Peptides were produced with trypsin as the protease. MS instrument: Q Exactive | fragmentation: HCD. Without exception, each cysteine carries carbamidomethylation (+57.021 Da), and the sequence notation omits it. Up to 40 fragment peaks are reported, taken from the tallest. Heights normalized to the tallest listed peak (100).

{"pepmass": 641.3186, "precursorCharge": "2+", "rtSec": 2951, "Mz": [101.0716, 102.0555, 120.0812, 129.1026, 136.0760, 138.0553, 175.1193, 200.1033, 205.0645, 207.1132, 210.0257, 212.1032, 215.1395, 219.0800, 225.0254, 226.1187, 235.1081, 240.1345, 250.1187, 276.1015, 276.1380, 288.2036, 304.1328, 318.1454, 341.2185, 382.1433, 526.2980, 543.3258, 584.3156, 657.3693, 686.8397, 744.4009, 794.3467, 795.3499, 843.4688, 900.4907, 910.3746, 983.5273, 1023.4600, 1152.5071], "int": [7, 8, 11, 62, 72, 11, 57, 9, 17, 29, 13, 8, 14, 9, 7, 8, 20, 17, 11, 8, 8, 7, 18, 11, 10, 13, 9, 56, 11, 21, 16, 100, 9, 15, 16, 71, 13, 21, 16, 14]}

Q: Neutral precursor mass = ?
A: 1280.623 Da, which is the difference m/z − 1.00728 multiplied by 2.

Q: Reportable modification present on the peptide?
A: Yes, it has oxidation on M3.

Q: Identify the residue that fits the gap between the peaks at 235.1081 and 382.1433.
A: gap=147.0352; residue=methionine (M) with oxidation; residue mass=147.0354

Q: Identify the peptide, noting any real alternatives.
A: YAM[Oxidation]GVSNPSALR
Conf.: 0.99

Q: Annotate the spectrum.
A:
ion	m/z
y1	175.1193
y2	288.2036
y5	543.3258
y6	657.3693
y7	744.4009
y8	843.4688
y9	900.4907
b2	235.1081
b3	382.1433
y5-17	526.2980
y10-64	983.5273
b3-64	318.1454
a2	207.1132
int M[Oxidation]G	205.0645
int NP	212.1032
int AM[Oxidation]	219.0800
int AM[Oxidation]G	276.1015
int M[Oxidation]GV	304.1328
imm Y	136.0760

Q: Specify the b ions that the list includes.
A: b2 and b3.